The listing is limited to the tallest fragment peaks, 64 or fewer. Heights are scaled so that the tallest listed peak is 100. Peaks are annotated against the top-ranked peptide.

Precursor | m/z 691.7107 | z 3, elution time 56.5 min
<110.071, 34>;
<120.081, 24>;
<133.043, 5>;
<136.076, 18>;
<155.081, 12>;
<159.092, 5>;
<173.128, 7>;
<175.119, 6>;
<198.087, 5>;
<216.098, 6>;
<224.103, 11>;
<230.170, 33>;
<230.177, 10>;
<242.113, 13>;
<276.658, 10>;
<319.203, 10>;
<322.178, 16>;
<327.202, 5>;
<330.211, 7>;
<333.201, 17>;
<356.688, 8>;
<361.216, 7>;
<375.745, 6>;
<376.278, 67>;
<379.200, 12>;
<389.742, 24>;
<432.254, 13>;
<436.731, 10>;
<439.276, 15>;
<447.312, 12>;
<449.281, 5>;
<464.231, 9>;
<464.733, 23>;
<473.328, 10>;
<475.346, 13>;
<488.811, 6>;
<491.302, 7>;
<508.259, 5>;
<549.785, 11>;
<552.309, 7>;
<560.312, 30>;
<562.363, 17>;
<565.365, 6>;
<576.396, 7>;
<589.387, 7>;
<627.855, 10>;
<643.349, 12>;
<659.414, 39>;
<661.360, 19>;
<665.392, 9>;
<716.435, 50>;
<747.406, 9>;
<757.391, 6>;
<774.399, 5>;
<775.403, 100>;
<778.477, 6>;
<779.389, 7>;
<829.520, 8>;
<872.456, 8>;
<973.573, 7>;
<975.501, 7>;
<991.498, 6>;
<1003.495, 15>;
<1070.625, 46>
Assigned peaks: 376.278 (y1+ +K[TMT6plex]) | 562.363 (y2+ +W) | 659.414 (y3+ +P) | 330.211 (y3++) | 716.435 (y4+ +G) | 829.520 (y5+ +L) | 973.573 (y7+ +GS) | 1070.625 (y8+ +P) | 361.216 (b1+ +[TMT6plex]-M) | 432.254 (b2+ +A) | 560.312 (b3+ +Q) | 661.360 (b4+ +T) | 775.403 (b5+ +N) | 872.456 (b6+ +P) | 1003.495 (b7+ +M) | 643.349 (b4-H2O+) | 757.391 (b5-H2O+) | 747.406 (a5+) | 975.501 (a7+) | 155.081 (PG internal) | 198.087 (TN-H2O internal) | 216.098 (TN internal) | 224.103 (PGS-H2O internal) | 242.113 (PGS internal) | 159.092 (Imm-W) | 230.170 (intact tag)
Best hit: [TMT6plex]-MAQTNPMPGSLGPWK[TMT6plex]
Est. probability: 90%
Lower-ranked matches: n/a
Calculated monoisotopic mass: 2072.0953 Da
Mass error: +7.2 ppm
Bond coverage: 13 of 14
Observed mass: 2072.110 Da
Order taken from the database: G9-S10

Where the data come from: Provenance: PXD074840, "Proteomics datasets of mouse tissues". Species sampled: Mus musculus. Recorded for this sample: strain: C57BL/6N; sex: male and female mixed in TMT set. Enzymatic digestion was performed using trypsin. The instrument in this experiment was Orbitrap Exploris 240; ions were fragmented by HCD.